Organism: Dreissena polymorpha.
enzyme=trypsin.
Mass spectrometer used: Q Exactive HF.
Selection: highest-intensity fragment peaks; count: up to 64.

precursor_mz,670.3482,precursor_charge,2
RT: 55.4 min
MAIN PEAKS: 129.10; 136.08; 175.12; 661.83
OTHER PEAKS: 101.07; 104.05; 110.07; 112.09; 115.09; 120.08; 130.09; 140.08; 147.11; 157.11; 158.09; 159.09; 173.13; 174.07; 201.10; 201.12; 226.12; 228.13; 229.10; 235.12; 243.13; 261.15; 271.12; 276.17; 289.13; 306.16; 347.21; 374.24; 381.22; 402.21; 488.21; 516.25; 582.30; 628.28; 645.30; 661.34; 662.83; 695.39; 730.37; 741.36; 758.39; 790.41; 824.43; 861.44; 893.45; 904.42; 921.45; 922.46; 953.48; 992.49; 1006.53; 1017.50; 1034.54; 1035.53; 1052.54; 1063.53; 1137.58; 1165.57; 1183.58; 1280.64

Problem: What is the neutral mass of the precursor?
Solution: M = (m/z − 1.00728) × 2 = 1338.682 Da.

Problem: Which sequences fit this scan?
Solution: RMVEEIYLMR
Reliability: very high, 99%

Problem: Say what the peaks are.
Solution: y1 (175.12), y2 (306.16), y4 (582.30), y5 (695.39), y6 (824.43), y7 (953.48), y8 (1052.54), y9 (1183.58), b4 (516.25), b5 (645.30), b6 (758.39), b7 (921.45), b8 (1034.54), b9 (1165.57), y1-H2O (157.11), y1-NH3 (158.09), y2-NH3 (289.13), y3-NH3 (402.21), y8-NH3 (1035.53), b2-NH3 (271.12), b5-NH3 (628.28), b6-NH3 (741.36), b7-NH3 (904.42), b8-NH3 (1017.50), a7 (893.45), a8 (1006.53), a9 (1137.58), precursor-H2O^2 (661.34), precursor-NH3^2 (661.83), immonium M (104.05), immonium R-NH3 (112.09), immonium Y (136.08)

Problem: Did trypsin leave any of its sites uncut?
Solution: The sequence shows 1: after R1.